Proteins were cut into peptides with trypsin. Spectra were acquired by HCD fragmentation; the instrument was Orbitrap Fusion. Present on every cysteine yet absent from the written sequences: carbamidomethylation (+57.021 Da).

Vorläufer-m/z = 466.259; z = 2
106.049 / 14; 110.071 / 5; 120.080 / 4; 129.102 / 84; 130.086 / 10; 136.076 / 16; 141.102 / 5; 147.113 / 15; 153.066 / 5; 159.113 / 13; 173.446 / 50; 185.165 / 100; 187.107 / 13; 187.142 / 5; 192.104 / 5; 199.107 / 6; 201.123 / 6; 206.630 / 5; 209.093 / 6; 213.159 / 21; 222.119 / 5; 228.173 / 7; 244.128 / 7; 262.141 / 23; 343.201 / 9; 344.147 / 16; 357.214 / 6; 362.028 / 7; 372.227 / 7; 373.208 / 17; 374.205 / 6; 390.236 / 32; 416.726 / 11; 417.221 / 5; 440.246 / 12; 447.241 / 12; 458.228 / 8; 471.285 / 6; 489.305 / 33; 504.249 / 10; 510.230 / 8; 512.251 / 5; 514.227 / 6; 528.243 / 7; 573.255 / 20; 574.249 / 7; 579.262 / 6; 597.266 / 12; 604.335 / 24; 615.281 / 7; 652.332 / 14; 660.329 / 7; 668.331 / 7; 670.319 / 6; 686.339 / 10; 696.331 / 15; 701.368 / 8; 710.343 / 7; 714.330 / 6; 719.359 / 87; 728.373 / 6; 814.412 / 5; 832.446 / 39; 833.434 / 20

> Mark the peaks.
{"y1-H2O": 129.102, "y1-NH3": 130.086, "y1": 147.113, "a2": 185.165, "b2": 213.159, "internal VK": 228.173, "y2-H2O": 244.128, "y2": 262.141, "internal DVK": 343.201, "internal LDD": 344.147, "y3-H2O": 372.227, "y3-NH3": 373.208, "y3": 390.236, "y7^2": 416.726, "internal DDVK": 458.228, "y4": 489.305, "y5": 604.335, "y6": 719.359, "y7": 832.446}

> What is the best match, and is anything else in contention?
VLDDVKDK (prob. 99%)

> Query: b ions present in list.
b2.

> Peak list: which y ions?
y1, y2, y3, y4, y5, y6 and y7.